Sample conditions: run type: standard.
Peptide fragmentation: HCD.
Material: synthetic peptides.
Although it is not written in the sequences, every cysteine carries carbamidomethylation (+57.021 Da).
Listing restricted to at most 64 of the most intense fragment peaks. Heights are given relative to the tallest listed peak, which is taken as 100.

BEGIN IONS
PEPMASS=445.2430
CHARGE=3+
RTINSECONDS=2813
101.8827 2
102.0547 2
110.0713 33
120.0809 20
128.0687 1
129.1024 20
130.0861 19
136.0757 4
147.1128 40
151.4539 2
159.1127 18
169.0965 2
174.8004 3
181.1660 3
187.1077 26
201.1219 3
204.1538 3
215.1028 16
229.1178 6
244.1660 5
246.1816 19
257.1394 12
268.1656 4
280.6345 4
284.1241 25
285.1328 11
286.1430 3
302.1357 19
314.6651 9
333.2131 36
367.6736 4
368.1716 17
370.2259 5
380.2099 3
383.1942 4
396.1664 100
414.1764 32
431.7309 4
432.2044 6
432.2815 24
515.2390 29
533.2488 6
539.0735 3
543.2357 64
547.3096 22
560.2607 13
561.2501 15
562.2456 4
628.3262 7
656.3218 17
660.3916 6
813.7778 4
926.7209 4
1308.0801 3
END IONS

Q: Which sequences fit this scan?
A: EFHFILDVSVK 0.99

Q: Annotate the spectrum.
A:
102.05: a(1)
110.07: H immonium
120.08: F immonium
129.10: y(1)-H2O
130.09: y(1)-NH3
147.11: y(1)
159.11: int(VS-CO)
169.10: int(VS-H2O)
187.11: int(VS)
201.12: int(LD-CO)
215.10: int(DV)
229.12: int(LD)
246.18: y(2)
257.14: int(FH-CO)
284.12: int(DVS-H2O)
285.13: int(FH)
302.14: int(DVS)
333.21: y(3)
396.17: b(3)-H2O
414.18: b(3)
432.20: int(FHF)
432.28: y(4)
533.25: a(4)
543.24: b(4)-H2O
547.31: y(5)
561.25: b(4)
656.32: b(5)-H2O
660.39: y(6)